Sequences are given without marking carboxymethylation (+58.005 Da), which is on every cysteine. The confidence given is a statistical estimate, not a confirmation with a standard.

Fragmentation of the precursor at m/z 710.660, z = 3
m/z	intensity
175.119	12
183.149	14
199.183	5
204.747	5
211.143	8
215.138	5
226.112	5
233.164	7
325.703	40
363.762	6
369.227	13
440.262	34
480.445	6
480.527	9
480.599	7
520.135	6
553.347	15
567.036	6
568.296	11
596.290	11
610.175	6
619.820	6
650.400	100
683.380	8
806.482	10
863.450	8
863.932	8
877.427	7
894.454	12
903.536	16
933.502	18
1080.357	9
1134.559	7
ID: YFSYDCGADFPGVPLAPPR
Conf.: 90%
Modifications: only the fixed ones; Formula: C99H136N22O29S; Monoisotopic mass: 2128.9564 Da; Share of listed intensity explained: 61%; Backbone bonds with an ion: 8 of 18; Observed mass: 2128.958 Da; Order not fixed by the main ion series: Y1-D9, G12-V13
Fragment annotation: y6 (650.400) | y6^2 (325.703) | y4 (440.262) | y9 (903.536) | y5 (553.347) | int. PL-28 (183.149) | y3 (369.227) | y1 (175.119) | y8 (806.482) | b9 (1080.357) | int. PL (211.143)

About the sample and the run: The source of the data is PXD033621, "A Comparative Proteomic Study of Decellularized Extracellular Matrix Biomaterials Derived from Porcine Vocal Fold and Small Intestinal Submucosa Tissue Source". The sample is from Sus scrofa. The study compares the proteomes of decellularized extracellular matrix (dECM) biomaterials from two porcine tissue sources. Native vocal fold tissue, vocal fold dECM, and a commercial small intestinal submucosa dECM were each analysed in six runs. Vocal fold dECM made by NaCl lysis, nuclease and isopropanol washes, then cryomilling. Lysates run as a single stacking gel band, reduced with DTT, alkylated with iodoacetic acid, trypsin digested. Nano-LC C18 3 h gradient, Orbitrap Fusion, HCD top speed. Recorded for this sample: material: vocal fold; treatment: native (not decellularized). Protease used: trypsin. Acquisition instrument: Orbitrap Fusion.